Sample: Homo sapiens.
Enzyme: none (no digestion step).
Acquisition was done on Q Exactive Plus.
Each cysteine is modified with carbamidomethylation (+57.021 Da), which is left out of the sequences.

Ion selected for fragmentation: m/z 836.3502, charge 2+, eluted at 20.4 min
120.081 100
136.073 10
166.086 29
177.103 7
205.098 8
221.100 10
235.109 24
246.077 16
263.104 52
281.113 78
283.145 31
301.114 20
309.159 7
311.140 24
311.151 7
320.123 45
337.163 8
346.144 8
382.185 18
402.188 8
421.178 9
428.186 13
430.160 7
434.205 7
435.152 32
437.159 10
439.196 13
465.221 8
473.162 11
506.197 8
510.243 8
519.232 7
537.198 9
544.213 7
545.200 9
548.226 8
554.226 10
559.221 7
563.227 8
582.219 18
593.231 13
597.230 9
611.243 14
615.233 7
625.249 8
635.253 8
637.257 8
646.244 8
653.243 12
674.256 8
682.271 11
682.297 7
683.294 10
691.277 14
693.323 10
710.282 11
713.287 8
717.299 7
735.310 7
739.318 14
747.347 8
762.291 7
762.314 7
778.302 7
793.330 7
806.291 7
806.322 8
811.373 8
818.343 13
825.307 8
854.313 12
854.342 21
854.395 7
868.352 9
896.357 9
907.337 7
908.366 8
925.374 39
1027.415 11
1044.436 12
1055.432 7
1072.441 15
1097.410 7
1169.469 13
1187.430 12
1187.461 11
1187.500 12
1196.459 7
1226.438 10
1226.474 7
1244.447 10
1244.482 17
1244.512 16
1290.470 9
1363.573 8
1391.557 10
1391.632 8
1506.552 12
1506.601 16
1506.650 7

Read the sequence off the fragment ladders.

The precursor at m/z 836.3502, charge 2+, has a neutral mass of 1670.686 Da.

y ladder, read from the C-terminal end, beginning with water plus a proton (19.018):
y1 166.086: +147.068 = F
y2 281.113: +115.027 = D
y3 428.186: +147.073 = F
y? 818.343: +390.157 = a stretch of undetermined residues
Last y ion to whole peptide (MH+): 853.35 = a stretch of undetermined residues

b series | from N-terminus | start H+ (1.007):
b2 311.140: +310.133 = a gap that may be F + Y (this step gives no order)
b3 382.185: +71.045 = A
b4 439.196: +57.011 = G
b6 611.243: +172.047 = a gap that may be D + G (this step gives no order)
b7 682.271: +71.028 = A
b? 925.374: +243.103 = a gap that may be D + K, or D + Q, or E + N, or G + W (this step gives no order)
b? 1072.441: +147.067 = F
b? 1187.461: +115.020 = D
b? 1244.482: +57.021 = G
b? 1391.557: +147.075 = F
b? 1506.601: +115.044 = D
Last b ion to whole peptide (MH+, less water): 147.08 = F

Given the precursor mass, the b ion at 682.271 and the y ion at 818.343 break bonds that are 172.09 apart: a gap that may be A + T (this step gives no order)
Given the precursor mass, the b ion at 925.374 and the y ion at 818.343 break bonds that are 71.02 apart: A

The steps fix [gap 310.133]AG[gap 172.047]A[gap 172.09]AFDGFDF, where a mass stands for residues that they leave open.

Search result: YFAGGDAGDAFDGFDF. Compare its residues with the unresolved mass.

310.133 = YF (calculated 310.132)
172.047 = GD (calculated 172.048)
172.09 = GD (calculated 172.048)
Its calculated mass is 1670.653 Da, and the precursor gives 1670.686.

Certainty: 90%
Peak labels:
| m/z | ion |
|---|---|
| 120.081 | F immonium |
| 281.113 | y2 |
| 263.104 | y2-H2O |
| 320.123 | int. FDG |
| 925.374 | b10 |
| 435.152 | int. DGFD |
| 283.145 | a2 |
| 166.086 | y1 |
| 311.140 | b2 |
| 854.342 | b9 |
| 301.114 | int. AGGD |
| 582.219 | y5-H2O |
| 382.185 | b3 |
| 1244.482 | b13 |
| 1506.601 | b15 |
| 1072.441 | b11 |
| 611.243 | b6 |
| 739.318 | b8 |
| 428.186 | y3 |
| 818.343 | y7 |
| 1169.469 | b12-H2O |
| 593.231 | b6-H2O |
| 439.196 | b4 |
| 1044.436 | a11 |
| 1187.461 | b12 |
| 682.271 | b7 |
| 136.073 | Y immonium |
| 1391.557 | b14 |
| 1290.470 | y13 |
| 421.178 | b4-H2O |
| 205.098 | int. GF |
| 1363.573 | a14 |
| 177.103 | int. GF-CO |
| 907.337 | b10-H2O |
| 1226.474 | b13-H2O |